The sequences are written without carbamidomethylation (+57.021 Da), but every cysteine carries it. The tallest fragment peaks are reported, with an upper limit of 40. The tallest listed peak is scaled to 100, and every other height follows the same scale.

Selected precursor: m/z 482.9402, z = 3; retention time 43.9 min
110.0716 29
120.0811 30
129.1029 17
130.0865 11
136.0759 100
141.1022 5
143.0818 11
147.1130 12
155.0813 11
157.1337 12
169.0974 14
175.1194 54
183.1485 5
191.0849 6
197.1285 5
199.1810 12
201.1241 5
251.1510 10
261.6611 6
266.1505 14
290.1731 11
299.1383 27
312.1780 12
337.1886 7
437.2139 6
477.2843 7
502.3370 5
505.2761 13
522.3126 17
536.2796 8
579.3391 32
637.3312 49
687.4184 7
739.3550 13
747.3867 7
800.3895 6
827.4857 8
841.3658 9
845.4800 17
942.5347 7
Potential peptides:
* PAAPPAPGTGQLTLR (98%)
Modifications: none
Formula: C64H107N19O19
Calculated monoisotopic mass: 1445.7991 Da
Precursor mass error: -0.2 ppm
Explained intensity: 25%
Bonds covered: 7 of 14
Neutral mass: 1445.799 Da
Fragment assignments: a2 141.10, b2 169.10, y1 175.12, internal-APP 266.15, b4 337.19, a6 477.28, y4 502.34, b6 505.28, y6 687.42, y8-H2O 827.49, y8 845.48, y9 942.53

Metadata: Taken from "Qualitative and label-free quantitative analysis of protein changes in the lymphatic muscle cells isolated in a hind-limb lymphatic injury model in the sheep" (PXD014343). organism=Ovis aries. Digestion enzyme: trypsin. Tandem mass spectra were obtained on Q Exactive.